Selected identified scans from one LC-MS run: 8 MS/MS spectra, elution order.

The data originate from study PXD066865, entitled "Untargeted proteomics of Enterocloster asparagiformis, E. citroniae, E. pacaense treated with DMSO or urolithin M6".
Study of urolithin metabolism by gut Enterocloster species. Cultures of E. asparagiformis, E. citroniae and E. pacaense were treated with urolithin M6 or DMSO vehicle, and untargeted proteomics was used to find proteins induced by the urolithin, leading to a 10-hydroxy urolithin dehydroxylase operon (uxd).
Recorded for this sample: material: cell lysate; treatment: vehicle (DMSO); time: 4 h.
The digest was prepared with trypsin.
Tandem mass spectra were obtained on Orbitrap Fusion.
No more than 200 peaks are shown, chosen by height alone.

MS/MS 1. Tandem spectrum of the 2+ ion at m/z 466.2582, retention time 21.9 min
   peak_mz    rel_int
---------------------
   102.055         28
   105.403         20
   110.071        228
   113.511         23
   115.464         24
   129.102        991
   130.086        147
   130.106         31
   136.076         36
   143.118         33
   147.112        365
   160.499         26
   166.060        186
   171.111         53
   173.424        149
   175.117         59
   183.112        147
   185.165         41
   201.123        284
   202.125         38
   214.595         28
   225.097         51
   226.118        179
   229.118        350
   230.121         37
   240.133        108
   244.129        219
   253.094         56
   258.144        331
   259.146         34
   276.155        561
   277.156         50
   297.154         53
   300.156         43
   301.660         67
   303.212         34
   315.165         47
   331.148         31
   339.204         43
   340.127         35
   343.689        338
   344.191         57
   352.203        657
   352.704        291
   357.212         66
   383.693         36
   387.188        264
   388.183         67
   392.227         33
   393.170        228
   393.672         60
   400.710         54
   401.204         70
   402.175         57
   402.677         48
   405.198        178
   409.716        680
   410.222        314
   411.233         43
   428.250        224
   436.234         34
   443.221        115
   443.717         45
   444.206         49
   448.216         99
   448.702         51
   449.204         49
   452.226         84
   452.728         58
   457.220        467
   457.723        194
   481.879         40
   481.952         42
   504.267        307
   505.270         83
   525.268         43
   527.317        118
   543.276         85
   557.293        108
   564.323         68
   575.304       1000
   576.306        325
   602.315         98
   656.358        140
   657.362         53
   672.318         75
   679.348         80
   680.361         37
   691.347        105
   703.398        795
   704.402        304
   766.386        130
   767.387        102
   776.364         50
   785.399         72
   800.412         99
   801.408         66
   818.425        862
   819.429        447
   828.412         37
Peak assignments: 147.112 y1 +K; 276.155 y2 +E; 405.198 y3 +E; 504.267 y4 +V; 575.304 y5 +A; 703.398 y6 +K; 352.203 y6++; 818.425 y7 +D; 409.716 y7++; 229.118 b2 +ID; 357.212 b3 +K; 428.250 b4 +A; 527.317 b5 +V; 656.358 b6 +E; 785.399 b7 +E; 129.102 y1-H2O; 130.086 y1-NH3; 258.144 y2-H2O; 387.188 y3-H2O; 557.293 y5-H2O; 343.689 y6-NH3++; 800.412 y7-H2O; 400.710 y7-H2O++; 401.204 y7-NH3++; 339.204 b3-H2O; 201.123 a2; 143.118 AV-CO internal; 171.111 AV internal; 244.129 DK internal; 300.156 AVE internal; 315.165 DKA internal; 102.055 E immonium; 130.106 y1-H2O isotope; 202.125 a2 isotope; 230.121 b2 isotope; 259.146 y2-H2O isotope; 277.156 y2 isotope; 344.191 y6-NH3++ isotope; 352.704 y6++ isotope; 410.222 y7++ isotope; 505.270 y4 isotope; 576.306 y5 isotope; 657.362 b6 isotope; 704.402 y6 isotope; 819.429 y7 isotope
Potential peptides: {"IDKAVEEK": 0.99}
Modified residues: none; Chemical formula: C40H70N10O15; Cleavages seen: 7 of 7; Protein: Ribosome-recycling factor (frr, A0A3E2VGI4); Location: 169-176

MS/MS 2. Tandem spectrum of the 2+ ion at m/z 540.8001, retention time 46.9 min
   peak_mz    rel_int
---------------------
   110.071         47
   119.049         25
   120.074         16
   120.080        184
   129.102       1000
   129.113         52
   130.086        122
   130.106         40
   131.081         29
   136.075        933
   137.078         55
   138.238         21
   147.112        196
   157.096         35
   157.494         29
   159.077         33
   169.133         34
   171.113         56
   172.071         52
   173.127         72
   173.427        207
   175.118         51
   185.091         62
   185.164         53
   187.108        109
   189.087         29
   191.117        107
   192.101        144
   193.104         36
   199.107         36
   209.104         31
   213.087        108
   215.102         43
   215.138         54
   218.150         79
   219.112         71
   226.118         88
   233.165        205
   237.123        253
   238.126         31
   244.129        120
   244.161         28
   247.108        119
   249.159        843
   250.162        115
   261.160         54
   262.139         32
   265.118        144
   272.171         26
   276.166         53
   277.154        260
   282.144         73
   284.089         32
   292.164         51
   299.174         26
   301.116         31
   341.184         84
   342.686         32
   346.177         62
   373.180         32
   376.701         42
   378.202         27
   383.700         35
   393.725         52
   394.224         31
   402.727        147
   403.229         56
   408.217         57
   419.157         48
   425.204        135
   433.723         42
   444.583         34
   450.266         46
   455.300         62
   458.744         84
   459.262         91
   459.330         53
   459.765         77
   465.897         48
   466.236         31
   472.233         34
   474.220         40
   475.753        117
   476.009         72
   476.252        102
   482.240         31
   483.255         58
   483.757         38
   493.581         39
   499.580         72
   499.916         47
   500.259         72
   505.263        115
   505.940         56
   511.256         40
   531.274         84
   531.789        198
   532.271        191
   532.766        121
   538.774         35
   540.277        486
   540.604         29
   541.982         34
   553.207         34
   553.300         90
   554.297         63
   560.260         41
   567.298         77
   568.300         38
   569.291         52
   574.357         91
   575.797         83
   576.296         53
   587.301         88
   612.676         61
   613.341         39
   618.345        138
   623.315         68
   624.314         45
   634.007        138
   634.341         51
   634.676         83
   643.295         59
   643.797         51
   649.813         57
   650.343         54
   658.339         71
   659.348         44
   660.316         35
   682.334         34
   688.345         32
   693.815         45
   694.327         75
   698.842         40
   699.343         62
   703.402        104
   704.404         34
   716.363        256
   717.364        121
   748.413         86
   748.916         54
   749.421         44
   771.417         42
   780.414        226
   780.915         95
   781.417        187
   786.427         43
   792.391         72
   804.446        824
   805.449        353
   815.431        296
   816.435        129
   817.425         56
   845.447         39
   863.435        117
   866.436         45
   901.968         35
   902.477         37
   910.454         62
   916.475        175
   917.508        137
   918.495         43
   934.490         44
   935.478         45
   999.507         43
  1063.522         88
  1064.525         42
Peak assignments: 147.112 y1 +K; 218.150 y2 +A; 459.330 y4 +KL; 574.357 y5 +D; 703.402 y6 +E; 804.446 y7 +T; 402.727 y7++; 459.262 y8++ +L; 277.154 b2 +YL; 378.202 b3 +T; 934.490 b8; 129.102 y1-H2O; 130.086 y1-NH3; 786.427 y7-H2O; 393.725 y7-H2O++; 450.266 y8-H2O++; 845.447 b7-H2O; 916.475 b8-H2O; 458.744 b8-H2O++; 249.159 a2; 531.789 p-H2O++; 474.220 TEDK internal; 136.075 Y immonium; 130.106 y1-H2O isotope; 137.078 Y immonium isotope; 250.162 a2 isotope; 394.224 y7-H2O++ isotope; 403.229 y7++ isotope; 459.765 y8++ isotope; 704.404 y6 isotope; 805.449 y7 isotope
Potential peptides: {"YLTEDKLAK": 0.99}
Modified residues: none; Chemical formula: C49H81N11O16; Cleavages seen: 7 of 8; Protein: Oxidoreductase, aldo/keto reductase family protein (CLOSTASPAR_00441, C0CTZ2); Location: 254-262

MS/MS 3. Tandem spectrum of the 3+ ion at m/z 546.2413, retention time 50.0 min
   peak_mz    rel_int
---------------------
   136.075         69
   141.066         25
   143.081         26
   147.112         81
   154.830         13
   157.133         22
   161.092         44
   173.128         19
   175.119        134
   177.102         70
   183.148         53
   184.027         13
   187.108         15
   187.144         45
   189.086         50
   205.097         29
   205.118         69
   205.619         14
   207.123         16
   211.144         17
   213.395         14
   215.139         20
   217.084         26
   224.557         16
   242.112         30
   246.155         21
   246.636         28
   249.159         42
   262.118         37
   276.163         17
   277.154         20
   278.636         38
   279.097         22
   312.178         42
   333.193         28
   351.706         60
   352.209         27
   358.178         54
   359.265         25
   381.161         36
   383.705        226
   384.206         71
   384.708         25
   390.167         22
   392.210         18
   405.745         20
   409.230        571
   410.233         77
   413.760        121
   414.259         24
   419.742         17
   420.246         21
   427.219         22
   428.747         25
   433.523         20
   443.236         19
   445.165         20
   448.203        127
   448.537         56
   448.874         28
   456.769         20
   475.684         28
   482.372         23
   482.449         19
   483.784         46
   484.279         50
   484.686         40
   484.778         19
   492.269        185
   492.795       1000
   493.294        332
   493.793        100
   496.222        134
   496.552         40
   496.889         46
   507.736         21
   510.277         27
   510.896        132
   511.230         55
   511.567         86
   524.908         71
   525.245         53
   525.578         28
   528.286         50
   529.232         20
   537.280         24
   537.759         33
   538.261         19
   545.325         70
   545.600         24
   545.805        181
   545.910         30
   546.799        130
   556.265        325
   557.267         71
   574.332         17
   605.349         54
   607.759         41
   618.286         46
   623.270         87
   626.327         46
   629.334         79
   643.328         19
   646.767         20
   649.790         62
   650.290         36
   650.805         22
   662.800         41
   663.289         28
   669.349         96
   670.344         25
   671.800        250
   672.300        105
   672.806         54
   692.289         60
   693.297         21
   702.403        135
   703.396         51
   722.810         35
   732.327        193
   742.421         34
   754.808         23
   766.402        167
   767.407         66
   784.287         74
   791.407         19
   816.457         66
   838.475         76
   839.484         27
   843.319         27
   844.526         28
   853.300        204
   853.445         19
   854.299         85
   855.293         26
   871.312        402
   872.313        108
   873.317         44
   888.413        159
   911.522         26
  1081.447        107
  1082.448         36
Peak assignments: 175.119 y1 +R; 312.178 y2 +H; 409.230 y3 +P; 205.118 y3++; 556.265 y4 +M[+15.9949]; 278.636 y4++; 669.349 y5 +I; 766.402 y6 +P; 383.705 y6++; 853.445 y7 +S; 427.219 y7++; 646.767 y10++ +YDC[+58.0055]; 754.808 y12++ +TD; 623.270 b5; 784.287 b6 +C[+58.0055]; 871.312 b7 +S; 484.686 b8++ +P; 1081.447 b9 +I; 492.269 y4-CH4SO; 246.636 y4-CH4SO++; 605.349 y5-CH4SO; 702.403 y6-CH4SO; 351.706 y6-CH4SO++; 722.810 y12-CH4SO++; 853.300 b7-H2O; 475.684 b8-H2O++; 843.319 a7; 524.908 p-CH4SO+++; 358.178 PIM[+15.9949] internal; 136.075 Y immonium; 205.619 y3++ isotope; 352.209 y6-CH4SO++ isotope; 384.206 y6++ isotope; 384.708 y6++ 2nd isotope; 410.233 y3 isotope; 525.245 p-CH4SO+++ isotope; 525.578 p-CH4SO+++ 2nd isotope; 557.267 y4 isotope; 767.407 y6 isotope; 854.299 b7-H2O isotope; 872.313 b7 isotope; 873.317 b7 2nd isotope; 1082.448 b9 isotope
Potential peptides: {"KTDYDC[+58.0055]SPIM[+15.9949]PHR": 0.90}
Protein: Glyoxylate carboligase (ABID13_002831, A0AA41K554); Location: 356-368
Another precursor seems to contribute: GFGVNNEEAR, 2+, precursor 546.76. Ions: 205.097 b2; 246.155 y2; 262.118 b3; 618.286 y5; 732.327 y6; 888.413 y8

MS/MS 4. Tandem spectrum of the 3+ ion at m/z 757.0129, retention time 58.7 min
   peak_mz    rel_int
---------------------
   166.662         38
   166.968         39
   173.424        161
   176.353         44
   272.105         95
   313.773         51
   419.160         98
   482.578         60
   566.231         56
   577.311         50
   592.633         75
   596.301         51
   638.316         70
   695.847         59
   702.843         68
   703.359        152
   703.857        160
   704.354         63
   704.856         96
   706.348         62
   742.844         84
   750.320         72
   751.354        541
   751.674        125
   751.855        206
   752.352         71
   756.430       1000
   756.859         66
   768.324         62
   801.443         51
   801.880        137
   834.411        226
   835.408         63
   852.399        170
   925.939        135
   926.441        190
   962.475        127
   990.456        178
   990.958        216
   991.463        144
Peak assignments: 577.311 y4; 706.348 y5 +E; 834.411 y7 +GA; 962.475 y8 +Q; 638.316 y11++ +GQQ; 702.843 y12++ +E; 751.354 y13++ +P; 801.880 y14++ +T; 852.399 y15++ +T; 925.939 y16++ +F; 990.456 y17++ +E; 419.160 b3 +C[+58.0055]KE; 566.231 b4 +F; 768.324 b6 +TT; 742.844 y13-NH3++; 272.105 b2-H2O; 750.320 b6-H2O; 751.855 y13++ isotope; 752.352 y13++ 2nd isotope; 835.408 y7 isotope; 926.441 y16++ isotope; 990.958 y17++ isotope; 991.463 y17++ 2nd isotope
Potential peptides: {"C[+58.0055]KEFTTPEGQQQGAEIC[+58.0055]RK": 0.90}
Protein: ATP-dependent 6-phosphofructokinase (pfkA, A0ABV1D8I4); Location: 77-95

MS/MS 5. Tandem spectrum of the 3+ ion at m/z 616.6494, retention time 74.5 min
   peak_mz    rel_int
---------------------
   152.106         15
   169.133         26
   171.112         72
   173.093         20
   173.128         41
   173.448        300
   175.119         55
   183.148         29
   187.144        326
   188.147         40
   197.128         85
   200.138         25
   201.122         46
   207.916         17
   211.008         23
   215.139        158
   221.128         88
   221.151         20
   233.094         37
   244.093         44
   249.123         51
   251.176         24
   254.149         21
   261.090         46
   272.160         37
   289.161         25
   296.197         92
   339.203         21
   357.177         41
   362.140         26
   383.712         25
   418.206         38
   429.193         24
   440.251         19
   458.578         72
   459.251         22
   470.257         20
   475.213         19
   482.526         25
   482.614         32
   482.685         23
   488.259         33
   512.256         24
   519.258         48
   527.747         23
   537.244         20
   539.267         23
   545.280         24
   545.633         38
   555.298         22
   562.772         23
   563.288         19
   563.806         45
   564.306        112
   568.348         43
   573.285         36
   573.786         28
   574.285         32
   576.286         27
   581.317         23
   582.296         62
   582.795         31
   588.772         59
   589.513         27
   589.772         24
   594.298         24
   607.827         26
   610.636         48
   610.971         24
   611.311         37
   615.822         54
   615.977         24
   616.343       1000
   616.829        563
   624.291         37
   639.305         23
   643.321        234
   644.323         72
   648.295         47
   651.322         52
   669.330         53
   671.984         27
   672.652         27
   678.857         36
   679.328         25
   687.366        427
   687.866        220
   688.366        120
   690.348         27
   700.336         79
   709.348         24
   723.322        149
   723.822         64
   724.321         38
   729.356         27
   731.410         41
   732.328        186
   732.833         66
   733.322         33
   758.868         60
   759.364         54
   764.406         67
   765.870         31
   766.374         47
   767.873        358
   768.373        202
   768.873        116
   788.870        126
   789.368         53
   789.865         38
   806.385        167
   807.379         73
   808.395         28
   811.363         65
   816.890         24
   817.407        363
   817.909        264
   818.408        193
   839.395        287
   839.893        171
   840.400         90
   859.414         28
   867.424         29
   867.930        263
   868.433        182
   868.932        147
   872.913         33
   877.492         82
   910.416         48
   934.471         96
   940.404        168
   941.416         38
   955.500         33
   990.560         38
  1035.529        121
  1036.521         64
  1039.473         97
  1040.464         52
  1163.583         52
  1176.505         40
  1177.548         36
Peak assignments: 175.119 y1 +R; 418.206 y4 +GGE; 643.321 y6 +PQ; 806.385 y7 +Y; 934.471 y8 +K; 1035.529 y9 +T; 1163.583 y10 +Q; 582.296 y10++; 687.366 y12++ +PL; 767.873 y13++ +C[+58.0055]; 817.407 y14++ +V; 867.930 y15++ +T; 215.139 b2 +IT; 573.285 y10-H2O++; 678.857 y12-NH3++; 758.868 y13-H2O++; 808.395 y14-H2O++; 859.414 y15-NH3++; 197.128 b2-H2O; 296.197 b3-H2O; 187.144 a2; 173.128 TV-CO internal; 201.122 TV internal; 233.094 VC[+58.0055]-CO internal; 244.093 GGE internal; 261.090 VC[+58.0055] internal; 339.203 PLQ internal; 362.140 TVC[+58.0055] internal; 440.251 PLQT internal; 568.348 PLQTK internal; 731.410 PLQTKY internal; 188.147 a2 isotope; 573.786 y10-H2O++ isotope; 574.285 y10-H2O++ 2nd isotope; 582.795 y10++ isotope; 644.323 y6 isotope; 687.866 y12++ isotope; 688.366 y12++ 2nd isotope; 759.364 y13-H2O++ isotope; 768.373 y13++ isotope; 768.873 y13++ 2nd isotope; 817.909 y14++ isotope; 818.408 y14++ 2nd isotope; 868.433 y15++ isotope; 868.932 y15++ 2nd isotope
Potential peptides: {"ITVC[+58.0055]PLQTKYPQGGER": 0.90}
Protein: Ion-translocating oxidoreductase complex subunit C (rsxC, A0A3E2VG77); Location: 225-240

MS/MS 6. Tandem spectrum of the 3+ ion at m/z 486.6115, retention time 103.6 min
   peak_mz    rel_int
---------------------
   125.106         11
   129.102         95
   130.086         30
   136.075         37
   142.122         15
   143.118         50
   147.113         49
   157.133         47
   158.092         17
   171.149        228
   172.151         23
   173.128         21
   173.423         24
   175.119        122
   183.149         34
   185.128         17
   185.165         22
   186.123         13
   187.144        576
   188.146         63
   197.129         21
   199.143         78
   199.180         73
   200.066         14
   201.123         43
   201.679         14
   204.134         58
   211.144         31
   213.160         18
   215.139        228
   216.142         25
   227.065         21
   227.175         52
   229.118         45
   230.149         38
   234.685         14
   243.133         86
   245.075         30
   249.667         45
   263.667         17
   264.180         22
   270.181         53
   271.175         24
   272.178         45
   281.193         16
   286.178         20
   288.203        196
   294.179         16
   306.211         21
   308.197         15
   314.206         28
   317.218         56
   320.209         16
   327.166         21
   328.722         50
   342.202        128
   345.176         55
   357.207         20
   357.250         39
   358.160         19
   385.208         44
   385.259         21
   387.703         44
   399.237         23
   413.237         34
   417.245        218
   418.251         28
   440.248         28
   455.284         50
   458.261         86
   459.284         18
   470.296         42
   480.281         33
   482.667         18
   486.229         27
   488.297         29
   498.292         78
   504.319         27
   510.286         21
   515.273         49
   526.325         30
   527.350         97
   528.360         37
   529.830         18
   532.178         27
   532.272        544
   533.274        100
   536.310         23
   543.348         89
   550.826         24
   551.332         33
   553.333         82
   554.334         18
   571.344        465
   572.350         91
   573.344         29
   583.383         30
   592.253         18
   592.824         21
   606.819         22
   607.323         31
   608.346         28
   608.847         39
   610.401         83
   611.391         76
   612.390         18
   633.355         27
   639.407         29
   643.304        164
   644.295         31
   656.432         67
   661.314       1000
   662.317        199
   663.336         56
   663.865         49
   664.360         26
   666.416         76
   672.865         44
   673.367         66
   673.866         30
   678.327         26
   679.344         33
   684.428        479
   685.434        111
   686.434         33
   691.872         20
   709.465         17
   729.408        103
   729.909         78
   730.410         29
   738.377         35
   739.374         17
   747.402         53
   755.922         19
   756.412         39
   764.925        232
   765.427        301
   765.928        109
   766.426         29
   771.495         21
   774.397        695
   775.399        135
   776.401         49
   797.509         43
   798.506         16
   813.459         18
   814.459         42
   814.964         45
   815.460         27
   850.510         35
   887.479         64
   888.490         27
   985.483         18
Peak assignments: 175.119 y1 +R; 288.203 y2 +L; 417.245 y3 +E; 532.272 y4 +D; 661.314 y5 +E; 774.397 y6 +L; 387.703 y6++; 887.479 y7 +I; 230.149 b2 +TK; 345.176 b3 +D; 458.261 b4 +L; 571.344 b5 +L; 286.178 b5++; 684.428 b6 +I; 797.509 b7 +L; 158.092 y1-NH3; 271.175 y2-NH3; 399.237 y3-H2O; 643.304 y5-H2O; 327.166 b3-H2O; 440.248 b4-H2O; 553.333 b5-H2O; 666.416 b6-H2O; 633.355 b11-H2O++; 543.348 a5; 656.432 a6; 729.408 p++; 199.180 LL-CO internal; 201.123 DL-CO internal; 215.139 LE-CO internal; 227.065 ED-H2O internal; 227.175 LL internal; 229.118 DL internal; 243.133 LE internal; 245.075 ED internal; 342.202 DLL internal; 358.160 LED internal; 455.284 DLLI internal; 470.296 KDLL internal; 216.142 LE-CO internal isotope; 418.251 y3 isotope; 533.274 y4 isotope; 554.334 b5-H2O isotope; 572.350 b5 isotope; 662.317 y5 isotope; 685.434 b6 isotope; 686.434 b6 2nd isotope; 729.909 p++ isotope; 730.410 p++ 2nd isotope; 775.399 y6 isotope; 776.401 y6 2nd isotope; 798.506 b7 isotope; 888.490 y7 isotope
Potential peptides: {"TKDLLILEDELR": 0.99}
Modified residues: none; Chemical formula: C64H112N16O22; Cleavages seen: 10 of 11; Protein: Ferredoxin--NADP+ reductase (ABID13_003524, A0A3E2VR15); Location: 142-153

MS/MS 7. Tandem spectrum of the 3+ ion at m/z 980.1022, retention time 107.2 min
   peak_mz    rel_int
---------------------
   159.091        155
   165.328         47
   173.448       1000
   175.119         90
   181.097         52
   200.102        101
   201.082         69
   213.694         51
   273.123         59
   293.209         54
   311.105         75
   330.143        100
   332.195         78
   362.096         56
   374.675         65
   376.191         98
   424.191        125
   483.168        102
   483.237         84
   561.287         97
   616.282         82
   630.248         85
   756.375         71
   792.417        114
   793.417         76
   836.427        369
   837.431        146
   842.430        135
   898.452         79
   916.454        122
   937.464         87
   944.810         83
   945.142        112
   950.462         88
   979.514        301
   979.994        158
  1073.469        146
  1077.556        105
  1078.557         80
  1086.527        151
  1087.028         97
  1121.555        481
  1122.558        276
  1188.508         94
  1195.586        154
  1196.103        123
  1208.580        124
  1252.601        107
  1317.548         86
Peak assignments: 175.119 y1 +R; 376.191 y3 +NS; 836.427 y7; 937.464 y8 +T; 1121.555 y10 +PS; 561.287 y10++; 1208.580 y11 +S; 311.105 b2 +M[+15.9949]Y; 424.191 b3 +I; 159.091 W immonium; 837.431 y7 isotope; 1122.558 y10 isotope
Potential peptides: {"M[+15.9949]YIANATGC[+58.0055]SSIWGNSSPSTPYTVNSR": 0.90}
Protein: Pyruvate:ferredoxin oxidoreductase (nifJ, A0A3E2VL12); Location: 839-865

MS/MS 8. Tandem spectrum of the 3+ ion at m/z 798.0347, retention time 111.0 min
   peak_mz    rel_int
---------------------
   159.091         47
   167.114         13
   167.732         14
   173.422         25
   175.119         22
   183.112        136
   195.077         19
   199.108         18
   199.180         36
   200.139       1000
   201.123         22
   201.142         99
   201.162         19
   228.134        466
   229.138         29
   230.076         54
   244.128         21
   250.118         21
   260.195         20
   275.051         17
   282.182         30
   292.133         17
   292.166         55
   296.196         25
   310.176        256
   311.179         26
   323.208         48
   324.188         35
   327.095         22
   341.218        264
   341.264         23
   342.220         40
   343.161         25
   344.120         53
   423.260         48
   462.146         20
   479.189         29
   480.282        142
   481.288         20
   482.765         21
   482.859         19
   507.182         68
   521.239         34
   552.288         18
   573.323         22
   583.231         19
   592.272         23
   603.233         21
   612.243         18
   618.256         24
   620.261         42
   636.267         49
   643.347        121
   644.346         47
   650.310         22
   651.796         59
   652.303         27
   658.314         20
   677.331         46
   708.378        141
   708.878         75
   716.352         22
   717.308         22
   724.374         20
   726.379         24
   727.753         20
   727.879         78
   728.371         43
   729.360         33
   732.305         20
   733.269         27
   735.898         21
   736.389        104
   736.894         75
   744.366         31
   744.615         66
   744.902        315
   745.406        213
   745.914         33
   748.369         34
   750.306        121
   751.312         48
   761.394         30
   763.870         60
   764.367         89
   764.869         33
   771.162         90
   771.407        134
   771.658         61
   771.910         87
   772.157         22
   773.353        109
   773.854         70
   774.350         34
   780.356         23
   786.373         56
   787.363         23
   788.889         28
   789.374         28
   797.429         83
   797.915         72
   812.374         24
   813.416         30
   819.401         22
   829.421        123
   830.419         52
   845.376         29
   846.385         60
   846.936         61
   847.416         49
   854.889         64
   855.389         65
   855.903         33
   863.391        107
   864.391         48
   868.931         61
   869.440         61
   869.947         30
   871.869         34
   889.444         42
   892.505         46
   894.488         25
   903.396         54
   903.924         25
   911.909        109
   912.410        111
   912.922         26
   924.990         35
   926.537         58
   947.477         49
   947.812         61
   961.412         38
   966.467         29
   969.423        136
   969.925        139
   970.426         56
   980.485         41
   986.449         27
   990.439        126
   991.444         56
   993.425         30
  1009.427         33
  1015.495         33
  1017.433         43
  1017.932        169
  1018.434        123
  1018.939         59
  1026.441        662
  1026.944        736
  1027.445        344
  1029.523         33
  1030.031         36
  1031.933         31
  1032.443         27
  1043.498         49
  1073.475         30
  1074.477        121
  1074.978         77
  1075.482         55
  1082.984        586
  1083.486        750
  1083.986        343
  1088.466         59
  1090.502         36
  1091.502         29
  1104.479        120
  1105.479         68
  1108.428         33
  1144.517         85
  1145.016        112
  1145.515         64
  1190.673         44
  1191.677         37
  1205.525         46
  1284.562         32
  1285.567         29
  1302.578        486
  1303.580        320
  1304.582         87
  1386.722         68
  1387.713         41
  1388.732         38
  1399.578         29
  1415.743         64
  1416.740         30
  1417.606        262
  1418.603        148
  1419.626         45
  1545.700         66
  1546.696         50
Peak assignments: 310.176 y2 +YK; 423.260 y3 +I; 480.282 y4 +G; 643.347 y5 +Y; 829.421 y6 +W; 990.439 y7 +C[+58.0055]; 1104.479 y8 +N; 1205.525 y9 +T; 1302.578 y10 +P; 651.796 y10++; 1417.606 y11 +D; 1545.700 y12 +K; 773.353 y12++; 854.889 y13++ +Y; 911.909 y14++ +N; 969.423 y15++ +D; 1026.441 y16++ +N; 1082.984 y17++ +I; 228.134 b2 +NL; 341.218 b3 +I; 1090.502 b9; 292.166 y2-H2O; 1284.562 y10-H2O; 846.385 y13-NH3++; 903.396 y14-NH3++; 1017.433 y16-H2O++; 1017.932 y16-NH3++; 1074.477 y17-NH3++; 323.208 b3-H2O; 324.188 b3-NH3; 1073.475 b9-NH3; 200.139 a2; 199.108 PT internal; 230.076 ND internal; 244.128 KD internal; 343.161 IND internal; 344.120 NDN internal; 462.146 NC[+58.0055]W internal; 507.182 NDNY internal; 521.239 DNYK internal; 159.091 W immonium; 201.142 a2 isotope; 229.138 b2 isotope; 311.179 y2 isotope; 342.220 b3 isotope; 481.288 y4 isotope; 644.346 y5 isotope; 652.303 y10++ isotope; 773.854 y12++ isotope; 774.350 y12++ 2nd isotope; 830.419 y6 isotope; 855.389 y13++ isotope; 912.410 y14++ isotope; 969.925 y15++ isotope; 970.426 y15++ 2nd isotope; 991.444 y7 isotope; 1018.434 y16-NH3++ isotope; 1018.939 y16-NH3++ 2nd isotope; 1026.944 y16++ isotope; 1027.445 y16++ 2nd isotope; 1074.978 y17-NH3++ isotope; 1075.482 y17-NH3++ 2nd isotope; 1083.486 y17++ isotope; 1083.986 y17++ 2nd isotope; 1091.502 b9 isotope; 1105.479 y8 isotope; 1285.567 y10-H2O isotope; 1303.580 y10 isotope; 1304.582 y10 2nd isotope; 1418.603 y11 isotope; 1546.696 y12 isotope
Potential peptides: {"NLINDNYKDPTNC[+58.0055]WYGIYK": 0.90}
Protein: Extracellular solute-binding protein (ABID13_003562, A0AA41FKY5); Location: 155-173